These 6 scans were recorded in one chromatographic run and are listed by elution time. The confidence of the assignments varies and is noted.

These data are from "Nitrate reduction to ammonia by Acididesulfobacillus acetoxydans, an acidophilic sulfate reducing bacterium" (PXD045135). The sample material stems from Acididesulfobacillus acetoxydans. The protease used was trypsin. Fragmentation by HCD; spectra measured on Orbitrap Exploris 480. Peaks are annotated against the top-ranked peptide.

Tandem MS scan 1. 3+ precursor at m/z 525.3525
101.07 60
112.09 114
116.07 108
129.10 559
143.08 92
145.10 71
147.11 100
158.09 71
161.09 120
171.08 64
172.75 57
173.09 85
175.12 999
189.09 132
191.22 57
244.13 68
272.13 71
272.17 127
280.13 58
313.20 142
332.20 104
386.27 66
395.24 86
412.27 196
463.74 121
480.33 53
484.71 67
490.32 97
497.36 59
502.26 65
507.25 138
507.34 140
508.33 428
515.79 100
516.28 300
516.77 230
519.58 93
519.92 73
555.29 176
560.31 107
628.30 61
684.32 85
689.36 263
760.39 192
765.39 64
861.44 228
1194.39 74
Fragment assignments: no ion series assigned
Candidate: no confident match
Neutral mass: 1573.036 Da

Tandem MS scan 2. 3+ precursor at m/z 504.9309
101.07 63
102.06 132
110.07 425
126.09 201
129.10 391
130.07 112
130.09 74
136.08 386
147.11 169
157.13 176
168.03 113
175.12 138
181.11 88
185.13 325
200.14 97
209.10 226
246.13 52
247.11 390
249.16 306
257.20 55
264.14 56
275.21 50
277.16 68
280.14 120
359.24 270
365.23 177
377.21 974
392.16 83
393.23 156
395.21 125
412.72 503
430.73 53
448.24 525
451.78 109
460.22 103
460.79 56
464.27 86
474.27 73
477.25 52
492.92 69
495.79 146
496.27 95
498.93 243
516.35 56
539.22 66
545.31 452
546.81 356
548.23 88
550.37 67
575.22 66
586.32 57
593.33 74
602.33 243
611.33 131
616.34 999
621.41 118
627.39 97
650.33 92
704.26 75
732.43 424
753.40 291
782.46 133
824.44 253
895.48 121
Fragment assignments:
m/z 147.11: y1 +K
m/z 275.21: y2 +K
m/z 550.37: y4 +FK
m/z 621.41: y5 +A
m/z 460.79: y7 2+ +EK(ac)
m/z 546.81: y9 2+ +GD
m/z 611.33: y10 2+ +E
m/z 129.10: y1-H2O
m/z 130.09: y1-NH3
m/z 257.20: y2-H2O
m/z 451.78: y7-H2O 2+
m/z 602.33: y10-H2O 2+
m/z 575.22: b5-H2O
m/z 704.26: b6-H2O
m/z 101.07: a1
m/z 264.14: a2
m/z 498.93: precursor-H2O 3+
m/z 102.06: imm(E)
m/z 126.09: imm(K(ac)-NH3)
m/z 136.08: imm(Y)
Candidate: QYEGDEK(ac)AFKKK [0.98]
Protein's organism: Acididesulfobacillus acetoxydans
Neutral mass: 1511.771 Da
Probable second peptide in the scan: IAAHAADLAR (2+, m/z 504.79): y1 175.12, b2 185.13, y3 359.24, b4 393.23, b5 464.27, y4 474.27, y5 545.31, y6 616.34, b7 650.33, y7 753.40, y8 824.44, y9 895.48

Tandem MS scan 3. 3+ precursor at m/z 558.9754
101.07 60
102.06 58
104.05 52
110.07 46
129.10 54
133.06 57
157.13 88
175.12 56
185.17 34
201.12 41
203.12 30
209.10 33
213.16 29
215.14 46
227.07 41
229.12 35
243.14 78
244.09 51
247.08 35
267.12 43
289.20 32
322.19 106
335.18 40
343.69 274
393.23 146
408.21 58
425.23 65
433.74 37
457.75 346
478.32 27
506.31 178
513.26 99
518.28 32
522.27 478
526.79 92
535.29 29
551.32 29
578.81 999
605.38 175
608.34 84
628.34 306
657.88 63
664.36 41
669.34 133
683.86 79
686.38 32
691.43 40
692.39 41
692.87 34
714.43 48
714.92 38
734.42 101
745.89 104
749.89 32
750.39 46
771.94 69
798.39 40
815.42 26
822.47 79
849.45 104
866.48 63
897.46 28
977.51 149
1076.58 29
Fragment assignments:
m/z 175.12: y1 +R
m/z 551.32: y9 2+
m/z 608.34: y10 2+ +N
m/z 657.88: y11 2+ +V
m/z 714.43: y12 2+ +L
m/z 771.94: y13 2+ +D
m/z 247.08: b2 +MD
m/z 750.39: b13 2+
m/z 102.06: imm(E)
m/z 104.05: imm(M)
Candidate: MDLVNSKELLERAR via the M+1 peak [0.75]
Neutral mass: 1673.904 Da (M+1 peak)
Probable second peptide in the scan: AIHALVEDQVLEVEPGRNSR (4+, m/z 558.80): b3 322.19, b4 393.23, b5 506.31, b6 605.38, b7 734.42, y7 815.42, b8 849.45, b9 977.51, b10 1076.58

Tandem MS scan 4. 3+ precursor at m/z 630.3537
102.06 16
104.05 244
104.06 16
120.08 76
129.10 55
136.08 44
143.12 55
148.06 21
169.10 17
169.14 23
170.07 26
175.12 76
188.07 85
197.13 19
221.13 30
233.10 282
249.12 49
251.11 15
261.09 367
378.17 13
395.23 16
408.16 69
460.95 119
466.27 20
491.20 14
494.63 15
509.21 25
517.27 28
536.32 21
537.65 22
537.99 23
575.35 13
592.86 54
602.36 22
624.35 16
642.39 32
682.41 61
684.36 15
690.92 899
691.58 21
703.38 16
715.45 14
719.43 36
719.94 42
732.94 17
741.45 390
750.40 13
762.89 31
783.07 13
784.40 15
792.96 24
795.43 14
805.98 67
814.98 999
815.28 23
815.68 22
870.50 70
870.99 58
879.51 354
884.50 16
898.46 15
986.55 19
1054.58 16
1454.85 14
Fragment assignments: no ion series assigned
Candidate: unknown
Neutral mass: 1888.039 Da

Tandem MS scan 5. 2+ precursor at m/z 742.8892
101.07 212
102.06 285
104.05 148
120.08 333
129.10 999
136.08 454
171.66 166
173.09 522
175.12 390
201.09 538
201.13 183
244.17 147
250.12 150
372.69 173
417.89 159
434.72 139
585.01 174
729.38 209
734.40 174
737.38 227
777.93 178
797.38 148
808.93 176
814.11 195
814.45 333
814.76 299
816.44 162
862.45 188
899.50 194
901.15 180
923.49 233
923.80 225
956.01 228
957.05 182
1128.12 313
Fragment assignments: no ion series assigned
Candidate: unidentified
Neutral mass: 1483.764 Da

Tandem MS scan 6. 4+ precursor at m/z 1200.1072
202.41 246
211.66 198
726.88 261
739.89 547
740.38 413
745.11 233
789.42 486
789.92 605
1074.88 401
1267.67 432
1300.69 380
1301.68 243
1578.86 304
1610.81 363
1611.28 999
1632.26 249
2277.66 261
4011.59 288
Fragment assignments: no ion series assigned
Candidate: unassigned
Neutral mass: 4796.400 Da